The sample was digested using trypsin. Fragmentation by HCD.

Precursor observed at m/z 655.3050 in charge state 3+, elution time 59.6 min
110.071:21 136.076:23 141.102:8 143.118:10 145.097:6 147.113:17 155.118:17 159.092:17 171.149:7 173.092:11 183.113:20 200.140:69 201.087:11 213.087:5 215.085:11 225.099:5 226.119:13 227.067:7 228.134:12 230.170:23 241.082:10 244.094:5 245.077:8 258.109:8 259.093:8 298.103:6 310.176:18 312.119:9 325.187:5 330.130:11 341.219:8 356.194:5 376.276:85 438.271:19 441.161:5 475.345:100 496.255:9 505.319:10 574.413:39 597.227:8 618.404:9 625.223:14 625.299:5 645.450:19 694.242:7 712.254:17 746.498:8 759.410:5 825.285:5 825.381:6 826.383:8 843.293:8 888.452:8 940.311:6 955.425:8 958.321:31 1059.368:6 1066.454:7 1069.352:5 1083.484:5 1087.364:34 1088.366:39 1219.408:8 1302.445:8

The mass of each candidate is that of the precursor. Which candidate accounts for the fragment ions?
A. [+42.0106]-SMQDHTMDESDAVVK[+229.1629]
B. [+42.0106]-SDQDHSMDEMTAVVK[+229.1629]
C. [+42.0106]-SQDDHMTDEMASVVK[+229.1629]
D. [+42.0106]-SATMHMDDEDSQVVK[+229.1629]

[+42.0106]-SDQDHSMDEMTAVVK[+229.1629], labeled B.

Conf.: high
Fragment ions: y1 376.28 | y2 475.35 | y3 574.41 | y4 645.45 | y5 746.50 | b2 245.08 | b5 625.22 | b6 712.25 | b7 843.29 | b8 958.32 | b9 1087.36 | b2-H2O 227.07 | b6-H2O 694.24 | b7-H2O 825.29 | b8-H2O 940.31 | b9-H2O 1069.35 | a5 597.23 | a9 1059.37 | int. TA-CO 145.10 | int. TA 173.09 | int. HS 225.10 | int. DQ 244.09 | imm(H) 110.07 | whole tag 230.17 | b9 M+1 1088.37